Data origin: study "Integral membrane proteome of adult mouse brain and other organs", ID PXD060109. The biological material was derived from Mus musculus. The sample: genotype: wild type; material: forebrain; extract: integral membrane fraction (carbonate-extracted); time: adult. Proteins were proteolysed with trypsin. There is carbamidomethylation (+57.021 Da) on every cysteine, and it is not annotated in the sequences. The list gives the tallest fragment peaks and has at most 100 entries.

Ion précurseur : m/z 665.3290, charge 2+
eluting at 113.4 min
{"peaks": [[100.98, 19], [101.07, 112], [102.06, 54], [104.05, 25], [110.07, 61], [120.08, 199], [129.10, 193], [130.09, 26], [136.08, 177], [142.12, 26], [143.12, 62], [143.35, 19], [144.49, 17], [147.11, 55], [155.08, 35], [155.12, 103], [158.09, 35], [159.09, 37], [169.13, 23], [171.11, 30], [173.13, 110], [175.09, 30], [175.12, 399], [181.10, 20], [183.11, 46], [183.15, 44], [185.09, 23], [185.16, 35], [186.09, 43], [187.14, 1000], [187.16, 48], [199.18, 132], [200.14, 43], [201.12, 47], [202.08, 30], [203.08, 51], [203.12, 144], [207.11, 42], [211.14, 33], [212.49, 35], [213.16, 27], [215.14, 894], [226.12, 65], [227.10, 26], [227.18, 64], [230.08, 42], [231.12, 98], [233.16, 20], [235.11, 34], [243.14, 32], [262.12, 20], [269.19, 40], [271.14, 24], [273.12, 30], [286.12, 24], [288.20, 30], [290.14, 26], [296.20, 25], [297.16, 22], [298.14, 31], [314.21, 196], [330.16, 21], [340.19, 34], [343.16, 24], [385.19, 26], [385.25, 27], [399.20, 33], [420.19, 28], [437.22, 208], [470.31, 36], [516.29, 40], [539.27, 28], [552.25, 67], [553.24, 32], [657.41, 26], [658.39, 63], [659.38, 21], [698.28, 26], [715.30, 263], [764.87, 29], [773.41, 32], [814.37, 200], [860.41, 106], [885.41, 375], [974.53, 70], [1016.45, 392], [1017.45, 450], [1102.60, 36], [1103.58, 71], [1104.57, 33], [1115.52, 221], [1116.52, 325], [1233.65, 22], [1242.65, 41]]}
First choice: TLVMAVYDFDR [confident, 99%]
Mods: none
Calculated mass: 1328.6435 Da
Precursor error: -0.0 ppm
Backbone bonds with an ion: 8 of 10
Measured neutral mass: 1328.643 Da
Residues whose order the peaks leave open: T1-L2, Y7-D8
Fragment ions: 175.12 is y1, 290.14 is y2, 437.22 is y3, 715.30 is y5, 814.37 is y6, 885.41 is y7, 1016.45 is y8, 1115.52 is y9, 215.14 is b2, 314.21 is b3, 516.29 is b5, 158.09 is y1-NH3, 273.12 is y2-NH3, 420.19 is y3-NH3, 698.28 is y5-NH3, 296.20 is b3-H2O, 187.14 is a2, 143.12 is internal AV-CO, 171.11 is internal AV, 175.09 is internal MA-CO, 185.16 is internal LV-CO, 203.08 is internal MA, 203.12 is internal VM-CO, 213.16 is internal LV, 231.12 is internal VM, 104.05 is imm(M), 120.08 is imm(F), 136.08 is imm(Y), 1017.45 is y8 isotope